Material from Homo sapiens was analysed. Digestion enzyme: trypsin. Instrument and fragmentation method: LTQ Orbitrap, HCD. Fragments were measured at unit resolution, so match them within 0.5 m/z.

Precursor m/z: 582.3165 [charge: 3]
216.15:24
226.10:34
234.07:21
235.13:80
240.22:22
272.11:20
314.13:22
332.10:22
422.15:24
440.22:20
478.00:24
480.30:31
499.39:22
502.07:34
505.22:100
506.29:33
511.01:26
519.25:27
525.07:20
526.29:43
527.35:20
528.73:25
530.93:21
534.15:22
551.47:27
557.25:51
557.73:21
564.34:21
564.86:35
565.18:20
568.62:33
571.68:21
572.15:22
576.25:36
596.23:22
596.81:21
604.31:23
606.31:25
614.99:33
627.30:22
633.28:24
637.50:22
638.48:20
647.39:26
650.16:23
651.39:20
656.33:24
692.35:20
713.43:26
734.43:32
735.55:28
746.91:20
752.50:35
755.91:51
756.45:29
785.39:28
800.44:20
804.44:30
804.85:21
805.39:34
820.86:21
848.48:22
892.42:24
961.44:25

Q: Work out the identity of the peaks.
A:
216.15 y2-H2O
234.07 y2
235.13 b2
314.13 b3-H2O
332.10 b3
505.22 y5
557.25 b6
576.25 prec-H2O^3
606.31 y6
656.33 b7
734.43 y7
755.91 y15^2
804.44 y16^2
848.48 y8
961.44 y9

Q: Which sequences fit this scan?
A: {"HPPGPAVQLNKTPSSSK": "firm, 99%"}

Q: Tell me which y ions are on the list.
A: y2, y5, y6, y7, y8, y9, y15 and y16.

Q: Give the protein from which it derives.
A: Ribosomal RNA processing protein 1 homolog B (RRP1B, Q14684), residues 666 to 682.

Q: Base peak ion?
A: m/z 505.22 corresponds to y5, i.e. the last 5 residues (PSSSK), charge 1+.